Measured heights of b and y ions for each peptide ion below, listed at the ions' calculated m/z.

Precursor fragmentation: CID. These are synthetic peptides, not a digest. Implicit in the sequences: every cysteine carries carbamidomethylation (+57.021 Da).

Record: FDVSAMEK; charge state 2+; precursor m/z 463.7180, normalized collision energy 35
147.113 2 y1
263.103 47 b2
276.155 2 y2
332.670 2 y6(2+)
362.171 12 b3
407.196 6 y3
449.203 4 b4
478.233 11 y4
520.240 1 b5
565.265 54 y5
651.281 2 b6
664.333 100 y6
779.360 16 y7
780.323 7 b7

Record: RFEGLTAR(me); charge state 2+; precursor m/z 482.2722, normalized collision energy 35
189.135 13 y1
260.172 2 y2
304.177 3 b2
361.219 1 y3
433.219 15 b3
474.303 100 y4
531.325 21 y5
603.325 5 b5
660.367 10 y6
704.373 6 b6
775.410 22 b7
807.436 14 y7

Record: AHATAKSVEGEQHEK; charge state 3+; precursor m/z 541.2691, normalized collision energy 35
209.103 15 b2
276.155 1 y2
280.140 4 b3
364.172 1 y6(2+)
383.714 2 b8(2+)
413.214 2 y3
448.235 4 b9(2+)
452.225 3 b5
478.228 2 y8(2+)
521.744 7 y9(2+)
580.320 2 b6
585.791 2 y10(2+)
621.310 3 y11(2+)
667.352 1 b7
670.315 1 y5
671.833 19 y12(2+)
673.826 5 b13(2+)
707.352 100 y13(2+)
727.337 10 y6
738.347 9 b14(2+)
856.380 5 y7
955.448 1 y8
1042.480 3 y9

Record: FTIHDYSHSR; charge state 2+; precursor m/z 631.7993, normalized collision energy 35
249.123 4 b2
262.151 5 y2
362.207 2 b3
382.670 1 y6(2+)
399.210 7 y3
451.199 100 y7(2+)
486.242 19 y4
499.266 18 b4
501.227 2 b8(2+)
507.741 65 y8(2+)
544.743 1 b9(2+)
558.265 23 y9(2+)
614.293 50 b5
649.305 52 y5
764.332 88 y6
777.357 8 b6
864.389 4 b7
901.391 62 y7
1001.448 5 b8
1014.475 12 y8
1088.480 3 b9

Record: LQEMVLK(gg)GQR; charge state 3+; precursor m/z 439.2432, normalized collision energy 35
175.119 8 y1
242.150 35 b2
301.672 52 y4(2+)
303.178 10 y2
358.214 87 y5(2+)
360.199 100 y3
371.193 9 b3
407.748 17 y6(2+)
473.269 20 y7(2+)
478.765 10 b7(2+)
502.233 10 b4
507.276 1 b8(2+)
537.790 69 y8(2+)
571.305 3 b9(2+)
601.301 79 b5
602.337 68 y4
714.385 17 b6
715.421 17 y5
814.489 2 y6